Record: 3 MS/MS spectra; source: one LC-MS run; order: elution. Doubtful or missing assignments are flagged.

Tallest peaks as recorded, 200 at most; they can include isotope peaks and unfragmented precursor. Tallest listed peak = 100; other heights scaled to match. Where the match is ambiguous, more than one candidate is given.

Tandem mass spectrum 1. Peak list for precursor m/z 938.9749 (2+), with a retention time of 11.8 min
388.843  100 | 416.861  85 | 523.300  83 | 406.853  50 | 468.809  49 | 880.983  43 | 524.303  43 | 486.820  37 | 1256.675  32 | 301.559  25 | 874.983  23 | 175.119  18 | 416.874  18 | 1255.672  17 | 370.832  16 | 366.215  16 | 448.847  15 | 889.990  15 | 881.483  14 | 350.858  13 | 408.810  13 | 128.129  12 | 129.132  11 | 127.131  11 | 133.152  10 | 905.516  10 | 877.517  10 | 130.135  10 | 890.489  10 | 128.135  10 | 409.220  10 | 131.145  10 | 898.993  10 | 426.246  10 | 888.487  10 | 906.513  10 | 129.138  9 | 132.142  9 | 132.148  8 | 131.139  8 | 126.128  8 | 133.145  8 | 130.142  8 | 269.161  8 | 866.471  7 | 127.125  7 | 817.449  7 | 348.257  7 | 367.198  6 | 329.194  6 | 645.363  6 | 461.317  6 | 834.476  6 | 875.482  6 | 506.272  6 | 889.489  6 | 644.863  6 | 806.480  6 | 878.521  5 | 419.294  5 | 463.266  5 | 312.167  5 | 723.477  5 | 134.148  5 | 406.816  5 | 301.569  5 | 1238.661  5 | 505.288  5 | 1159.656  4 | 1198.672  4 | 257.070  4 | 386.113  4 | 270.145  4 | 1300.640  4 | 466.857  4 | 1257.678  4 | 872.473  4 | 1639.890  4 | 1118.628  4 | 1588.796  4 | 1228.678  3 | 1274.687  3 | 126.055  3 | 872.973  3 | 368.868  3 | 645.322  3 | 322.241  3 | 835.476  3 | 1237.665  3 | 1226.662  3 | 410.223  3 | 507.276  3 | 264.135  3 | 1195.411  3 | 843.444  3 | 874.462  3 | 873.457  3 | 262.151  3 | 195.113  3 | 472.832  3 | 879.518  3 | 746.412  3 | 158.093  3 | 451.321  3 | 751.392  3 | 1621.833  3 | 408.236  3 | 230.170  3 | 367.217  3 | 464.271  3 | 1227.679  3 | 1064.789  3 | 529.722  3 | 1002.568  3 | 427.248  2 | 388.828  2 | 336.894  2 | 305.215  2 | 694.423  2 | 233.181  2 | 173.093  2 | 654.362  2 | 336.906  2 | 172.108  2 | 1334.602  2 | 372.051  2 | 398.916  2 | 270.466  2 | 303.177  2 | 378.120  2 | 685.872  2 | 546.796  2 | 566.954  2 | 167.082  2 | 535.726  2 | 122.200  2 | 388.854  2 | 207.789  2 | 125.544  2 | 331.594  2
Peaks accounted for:
y5 523.300
y5 isotope 524.303
b11-H3PO4 isotope 1256.675
y1 175.119
b11-H3PO4 1255.672
reporter 128.129
reporter 129.132
reporter 127.131
reporter 133.152
b7 905.516
a7 877.517
reporter 130.135
reporter 128.135
y4-NH3 409.220
reporter 131.145
y4 426.246
b7-NH3 888.487
b7 isotope 906.513
reporter 129.138
reporter 132.142
reporter 132.148
reporter 131.139
reporter 126.128
reporter 133.145
reporter 130.142
reporter 127.125
b6-NH3 817.449
y3 329.194
b1 461.317
b6 834.476
y5-NH3 506.272
b7-NH3 isotope 889.489
a6 806.480
a7 isotope 878.521
y3-NH3 312.167
reporter 134.148
b11-H3PO4 2nd isotope 1257.678
b6 isotope 835.476
y4-NH3 isotope 410.223
y5-NH3 isotope 507.276
y9-H3PO4 isotope 874.462
y9-H3PO4 873.457
a7 2nd isotope 879.518
b5-NH3 746.412
y1-NH3 158.093
y4-H2O 408.236
b8 1002.568
y4 isotope 427.248
tag ion 305.215
Sequence: [TMTpro]-RGSSAAAPPSS[Phospho]PPPGR isolated at M+1 95%
Modified residues: a TMTpro tag on the N-terminus and phosphorylation on S11 | Organism: Mus musculus | Observed mass: 1875.935 Da (M+1 peak)

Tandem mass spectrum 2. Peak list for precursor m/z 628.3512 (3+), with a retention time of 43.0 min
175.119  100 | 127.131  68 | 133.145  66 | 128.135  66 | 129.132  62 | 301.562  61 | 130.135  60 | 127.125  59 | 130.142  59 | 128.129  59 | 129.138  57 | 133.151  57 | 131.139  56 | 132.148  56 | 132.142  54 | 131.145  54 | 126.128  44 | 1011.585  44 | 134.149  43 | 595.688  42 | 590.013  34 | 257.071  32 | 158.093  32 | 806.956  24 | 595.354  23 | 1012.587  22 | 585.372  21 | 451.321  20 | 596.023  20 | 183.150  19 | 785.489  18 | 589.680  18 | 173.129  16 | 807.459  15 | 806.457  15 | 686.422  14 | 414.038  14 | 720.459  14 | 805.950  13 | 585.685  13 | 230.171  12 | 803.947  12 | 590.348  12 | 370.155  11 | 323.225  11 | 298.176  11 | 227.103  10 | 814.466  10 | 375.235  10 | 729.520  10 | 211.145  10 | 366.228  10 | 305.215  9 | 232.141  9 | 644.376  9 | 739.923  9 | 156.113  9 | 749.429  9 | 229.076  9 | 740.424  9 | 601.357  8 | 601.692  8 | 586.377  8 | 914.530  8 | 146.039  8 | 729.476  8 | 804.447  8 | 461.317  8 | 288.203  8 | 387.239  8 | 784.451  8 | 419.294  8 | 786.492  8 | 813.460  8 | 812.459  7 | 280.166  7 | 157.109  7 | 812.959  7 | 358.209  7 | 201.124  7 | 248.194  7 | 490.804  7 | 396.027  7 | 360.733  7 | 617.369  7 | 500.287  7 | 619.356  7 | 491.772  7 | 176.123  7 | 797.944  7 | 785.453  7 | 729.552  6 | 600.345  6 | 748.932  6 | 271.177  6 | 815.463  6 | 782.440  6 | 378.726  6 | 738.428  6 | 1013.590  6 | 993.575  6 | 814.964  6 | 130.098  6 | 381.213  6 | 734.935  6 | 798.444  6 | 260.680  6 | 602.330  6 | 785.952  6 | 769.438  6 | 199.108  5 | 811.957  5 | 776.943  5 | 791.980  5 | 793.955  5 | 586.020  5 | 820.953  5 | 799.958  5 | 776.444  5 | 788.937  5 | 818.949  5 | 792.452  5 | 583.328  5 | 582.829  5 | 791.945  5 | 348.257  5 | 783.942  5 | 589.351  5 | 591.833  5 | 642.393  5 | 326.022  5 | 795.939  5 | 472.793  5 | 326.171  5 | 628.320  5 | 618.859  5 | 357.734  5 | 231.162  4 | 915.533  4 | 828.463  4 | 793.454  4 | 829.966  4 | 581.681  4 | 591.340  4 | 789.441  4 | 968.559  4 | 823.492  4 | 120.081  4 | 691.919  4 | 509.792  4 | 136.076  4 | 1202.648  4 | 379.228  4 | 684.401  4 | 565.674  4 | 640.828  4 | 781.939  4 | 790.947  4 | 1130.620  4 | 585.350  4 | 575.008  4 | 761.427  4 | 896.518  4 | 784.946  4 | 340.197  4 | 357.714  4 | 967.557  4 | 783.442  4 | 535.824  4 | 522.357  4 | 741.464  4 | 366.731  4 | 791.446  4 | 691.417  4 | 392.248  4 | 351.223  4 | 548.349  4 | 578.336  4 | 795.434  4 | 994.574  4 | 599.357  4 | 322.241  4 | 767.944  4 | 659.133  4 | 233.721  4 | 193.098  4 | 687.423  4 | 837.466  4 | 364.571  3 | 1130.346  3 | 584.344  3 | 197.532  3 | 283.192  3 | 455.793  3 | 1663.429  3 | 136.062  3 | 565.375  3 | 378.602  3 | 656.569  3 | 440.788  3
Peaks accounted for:
y1 175.119
reporter 127.131
reporter 133.145
reporter 128.135
reporter 129.132
reporter 130.135
reporter 127.125
reporter 130.142
reporter 128.129
reporter 129.138
reporter 133.151
reporter 131.139
reporter 132.148
reporter 132.142
reporter 131.145
reporter 126.128
y9 1011.585
reporter 134.149
precursor-H3PO4+++ isotope 595.688
y1-NH3 158.093
precursor-H3PO4+++ 595.354
y9 isotope 1012.587
y5 585.372
precursor-H3PO4+++ 2nd isotope 596.023
y7 785.489
y6 686.422
internal VTP 298.176
y3 375.235
tag ion 305.215
b11-H3PO4++ isotope 749.429
y5 isotope 586.377
y8 914.530
b1 461.317
y2 288.203
b4-H3PO4++ 387.239
y7 isotope 786.492
internal VTP-H2O 280.166
y1-H2O 157.109
y3-NH3 358.209
b3-H3PO4 617.369
b6-H3PO4++ 500.287
y11-H3PO4++ isotope 619.356
y1 isotope 176.123
b8-H3PO4++ 600.345
b11-H3PO4++ 748.932
y2-NH3 271.177
y9 2nd isotope 1013.590
y9-H2O 993.575
internal PEV 326.171
y11-H3PO4++ 618.859
b1++ 231.162
y8 isotope 915.533
y8-H2O 896.518
b2 548.349
y9-H2O isotope 994.574
y6 isotope 687.423
y10++ 584.344
Sequence: [TMTpro]-RSS[Phospho]RPEVTPISLR isolated at M+1 60%; else [TMTpro]-RS[Phospho]SRPEVTPISLR isolated at M+1 35%
Organism: Mus musculus | Observed mass: 1882.032 Da (M+1 peak)

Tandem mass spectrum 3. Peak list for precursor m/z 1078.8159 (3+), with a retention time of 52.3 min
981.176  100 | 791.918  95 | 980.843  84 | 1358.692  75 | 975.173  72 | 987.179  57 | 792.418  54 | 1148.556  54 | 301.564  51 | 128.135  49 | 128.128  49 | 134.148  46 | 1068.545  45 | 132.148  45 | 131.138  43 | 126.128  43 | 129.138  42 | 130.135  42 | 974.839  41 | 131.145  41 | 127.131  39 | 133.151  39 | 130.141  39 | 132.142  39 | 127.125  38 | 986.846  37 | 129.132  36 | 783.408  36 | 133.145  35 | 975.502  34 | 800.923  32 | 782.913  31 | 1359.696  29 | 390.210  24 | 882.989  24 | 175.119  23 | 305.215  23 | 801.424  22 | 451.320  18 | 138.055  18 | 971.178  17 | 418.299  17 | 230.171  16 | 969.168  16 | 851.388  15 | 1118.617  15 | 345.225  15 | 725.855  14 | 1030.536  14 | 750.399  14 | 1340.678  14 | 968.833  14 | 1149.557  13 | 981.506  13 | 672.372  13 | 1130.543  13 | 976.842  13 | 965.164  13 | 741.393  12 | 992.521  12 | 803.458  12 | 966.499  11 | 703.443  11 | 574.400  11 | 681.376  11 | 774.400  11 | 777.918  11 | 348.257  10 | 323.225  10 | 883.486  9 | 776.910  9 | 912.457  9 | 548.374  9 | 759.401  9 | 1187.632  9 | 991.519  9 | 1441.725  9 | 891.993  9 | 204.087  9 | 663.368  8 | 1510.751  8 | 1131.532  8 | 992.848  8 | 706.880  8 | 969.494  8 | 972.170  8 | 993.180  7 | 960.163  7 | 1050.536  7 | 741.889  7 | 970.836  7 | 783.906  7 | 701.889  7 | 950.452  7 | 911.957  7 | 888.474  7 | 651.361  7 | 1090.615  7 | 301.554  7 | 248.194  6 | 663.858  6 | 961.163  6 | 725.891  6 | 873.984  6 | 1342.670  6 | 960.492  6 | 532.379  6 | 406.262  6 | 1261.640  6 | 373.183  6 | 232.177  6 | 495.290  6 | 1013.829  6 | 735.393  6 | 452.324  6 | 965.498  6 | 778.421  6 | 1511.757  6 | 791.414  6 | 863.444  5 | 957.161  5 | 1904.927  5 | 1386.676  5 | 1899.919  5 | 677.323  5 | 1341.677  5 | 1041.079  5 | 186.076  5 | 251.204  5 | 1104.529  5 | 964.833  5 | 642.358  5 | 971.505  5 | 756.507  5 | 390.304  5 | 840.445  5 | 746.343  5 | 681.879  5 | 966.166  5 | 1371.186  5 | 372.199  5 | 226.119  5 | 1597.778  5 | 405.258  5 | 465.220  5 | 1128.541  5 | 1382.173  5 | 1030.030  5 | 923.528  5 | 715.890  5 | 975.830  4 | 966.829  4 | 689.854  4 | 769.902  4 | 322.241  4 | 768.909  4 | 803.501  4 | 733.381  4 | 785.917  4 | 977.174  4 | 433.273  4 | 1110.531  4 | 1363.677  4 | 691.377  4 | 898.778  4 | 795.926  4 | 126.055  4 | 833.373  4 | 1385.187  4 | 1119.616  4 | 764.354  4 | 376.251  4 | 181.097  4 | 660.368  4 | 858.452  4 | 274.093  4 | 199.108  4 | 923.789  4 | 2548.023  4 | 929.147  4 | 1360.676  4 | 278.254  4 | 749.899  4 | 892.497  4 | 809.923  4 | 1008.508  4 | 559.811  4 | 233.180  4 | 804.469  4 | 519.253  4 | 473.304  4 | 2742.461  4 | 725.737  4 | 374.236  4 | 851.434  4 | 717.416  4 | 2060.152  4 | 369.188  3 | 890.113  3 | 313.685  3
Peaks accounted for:
y13 1358.692
y11 1148.556
reporter 128.135
reporter 128.128
reporter 134.148
reporter 132.148
reporter 131.138
reporter 126.128
reporter 129.138
reporter 130.135
reporter 131.145
reporter 127.131
reporter 133.151
reporter 130.141
reporter 132.142
reporter 127.125
reporter 129.132
reporter 133.145
y13 isotope 1359.696
y3 390.210
y1 175.119
tag ion 305.215
b1 418.299
y8 851.388
b7 1118.617
y13-H2O 1340.678
y11 isotope 1149.557
b9-H2O++ 672.372
y11-H2O 1130.543
b3 703.443
b2 574.400
b9++ 681.376
b8-H2O 1187.632
y14-H3PO4 1441.725
y11-NH3 1131.532
y9 950.452
a7 1090.615
y13-H2O 2nd isotope 1342.670
y12 1261.640
y3-NH3 373.183
b6++ 495.290
y6 677.323
y13-H2O isotope 1341.677
a1 390.304
y7-H2O 746.343
b9++ isotope 681.879
y3-H2O 372.199
b11-H3PO4 1597.778
b10-H3PO4++ 715.890
y8-H2O 833.373
b7 isotope 1119.616
y7 764.354
b7++ 559.811
y4 519.253
Sequence: [TMTpro]-LREQGTESRS[Phospho]S[Phospho]T[Phospho]PLPTVSSSAENTR 75%; else [TMTpro]-LREQGTES[Phospho]RSS[Phospho]T[Phospho]PLPTVSSSAENTR 10%; else [TMTpro]-LREQGTES[Phospho]RS[Phospho]ST[Phospho]PLPTVSSSAENTR 10%
Organism: Mus musculus | Observed mass: 3233.426 Da

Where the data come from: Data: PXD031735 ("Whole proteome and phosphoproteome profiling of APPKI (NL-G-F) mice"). Taxon: Mus musculus. Brain proteome and phosphoproteome of APP knock-in (NL-G-F) mice were profiled with TMT labelling and compared with wild type controls to understand molecular changes in amyloid pathology. Experimental condition: material: brain. The peptides result from digestion with trypsin. Measured on Q Exactive HF (HCD).